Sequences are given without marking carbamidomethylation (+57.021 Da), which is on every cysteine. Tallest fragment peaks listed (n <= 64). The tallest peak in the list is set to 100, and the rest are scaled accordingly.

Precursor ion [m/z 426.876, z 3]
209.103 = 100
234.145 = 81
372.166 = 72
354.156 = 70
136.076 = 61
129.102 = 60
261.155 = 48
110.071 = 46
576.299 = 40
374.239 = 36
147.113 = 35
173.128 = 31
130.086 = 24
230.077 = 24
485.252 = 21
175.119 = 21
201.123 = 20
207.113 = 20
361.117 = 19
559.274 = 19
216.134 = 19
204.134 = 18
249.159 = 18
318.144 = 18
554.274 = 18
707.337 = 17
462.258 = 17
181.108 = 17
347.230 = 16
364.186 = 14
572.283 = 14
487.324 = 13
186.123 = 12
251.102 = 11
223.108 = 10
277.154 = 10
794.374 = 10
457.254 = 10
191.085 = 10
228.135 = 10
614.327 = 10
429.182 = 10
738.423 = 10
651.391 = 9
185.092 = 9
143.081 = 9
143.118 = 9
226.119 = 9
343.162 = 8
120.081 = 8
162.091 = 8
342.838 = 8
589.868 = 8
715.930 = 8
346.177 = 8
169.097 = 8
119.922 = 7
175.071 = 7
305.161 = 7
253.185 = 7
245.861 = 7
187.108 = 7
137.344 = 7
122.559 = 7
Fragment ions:
| m/z | ion |
|---|---|
| 147.11 | y1 +K |
| 234.15 | y2 +S |
| 347.23 | y3 +I |
| 462.26 | y4 +D |
| 576.30 | y5 +N |
| 707.34 | y6 +M |
| 794.37 | y7 +S |
| 209.10 | b2 +HA |
| 372.17 | b3 +Y |
| 485.25 | b4 +L |
| 572.28 | b5 +S |
| 129.10 | y1-H2O |
| 130.09 | y1-NH3 |
| 216.13 | y2-H2O |
| 559.27 | y5-NH3 |
| 354.16 | b3-H2O |
| 554.27 | b5-H2O |
| 343.16 | b6-H2O^2 |
| 181.11 | a2 |
| 457.25 | a4 |
| 173.13 | internal-LS-CO |
| 201.12 | internal-LS |
| 230.08 | internal-ND |
| 249.16 | internal-YL-CO |
| 277.15 | internal-YL |
| 346.18 | internal-YLS-H2O |
| 361.12 | internal-MND |
| 364.19 | internal-YLS |
| 110.07 | immonium H |
| 136.08 | immonium Y |
Candidates:
- HAYLSMNDISK (confidence 0.99)
Modifications: none; Formula: C55H87N15O18S; Monoisotopic mass: 1277.6074 Da; Cleavages seen: 9 of 10; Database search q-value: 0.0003; Observed mass: 1277.606 Da; Residues the ladder does not order: H1-A2

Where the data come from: Proteins were proteolysed with trypsin. The data come from Q Exactive.